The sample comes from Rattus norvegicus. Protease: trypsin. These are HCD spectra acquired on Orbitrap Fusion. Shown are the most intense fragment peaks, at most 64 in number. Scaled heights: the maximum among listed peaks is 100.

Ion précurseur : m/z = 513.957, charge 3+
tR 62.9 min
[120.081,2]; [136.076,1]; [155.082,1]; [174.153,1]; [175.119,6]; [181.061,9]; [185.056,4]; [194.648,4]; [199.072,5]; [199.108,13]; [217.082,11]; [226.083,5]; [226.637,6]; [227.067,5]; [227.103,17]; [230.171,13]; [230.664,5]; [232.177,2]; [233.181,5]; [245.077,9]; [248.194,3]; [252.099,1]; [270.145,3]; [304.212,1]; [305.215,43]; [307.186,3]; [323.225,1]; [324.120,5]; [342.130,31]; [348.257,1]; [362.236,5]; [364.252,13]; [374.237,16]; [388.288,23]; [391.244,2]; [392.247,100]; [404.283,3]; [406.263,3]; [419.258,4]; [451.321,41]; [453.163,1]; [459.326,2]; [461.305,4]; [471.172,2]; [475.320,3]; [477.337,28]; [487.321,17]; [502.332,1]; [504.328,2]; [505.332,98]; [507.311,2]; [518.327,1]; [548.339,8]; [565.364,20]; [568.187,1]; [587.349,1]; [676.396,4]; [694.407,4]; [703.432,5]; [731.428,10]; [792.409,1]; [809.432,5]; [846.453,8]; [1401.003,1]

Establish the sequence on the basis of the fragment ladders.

Neutral mass 1538.849 Da (precursor m/z 513.957, 3+).

y ions, from the C-terminus, starting at water plus a proton (19.018):
y1 451.321: +432.303 = K(+304.21)
y2 565.364: +114.043 = N
y3 694.407: +129.043 = E
y4 809.432: +115.025 = D
Whole peptide (MH+) minus the last y ion: 730.42 = unidentified residues

b series, N-terminal residue first, counted from a proton (1.007):
b1 392.247: +391.240 = S with the terminal +304.21
b2 505.332: +113.085 = L/I
b4 731.428: +226.096 = possibly E + P (order not shown)
b5 846.453: +115.025 = D
Subtract the last b ion from the whole peptide (MH+, less water): 675.39 = unidentified residues

So far the sequence reads (+304.21)-SL[gap 226.096]DENK(+304.21), with masses in place of the unread parts. Read L as L or I.

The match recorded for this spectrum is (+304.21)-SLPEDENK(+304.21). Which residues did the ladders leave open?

PE accounts for the 226.096 gap (calc. 226.095).
Calculated mass 1538.844 Da; observed 1538.849 Da.

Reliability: 0.99
Peaks accounted for: b1 at 392.247, b2 at 505.332, tag ion at 305.215, y1 at 451.321, internal PED at 342.130, a2 at 477.337, y2 at 565.364, b2-18 at 487.321, internal PE at 227.103, internal PE-28 at 199.108, a1 at 364.252, internal ED-28 at 217.082, b4 at 731.428, internal ED at 245.077, y2-17 at 548.339, b5 at 846.453, a4 at 703.432, y4 at 809.432, internal PED-18 at 324.120, internal ED-18 at 227.067, y3-18 at 676.396, y3 at 694.407, internal PEDE at 471.172, y4-17 at 792.409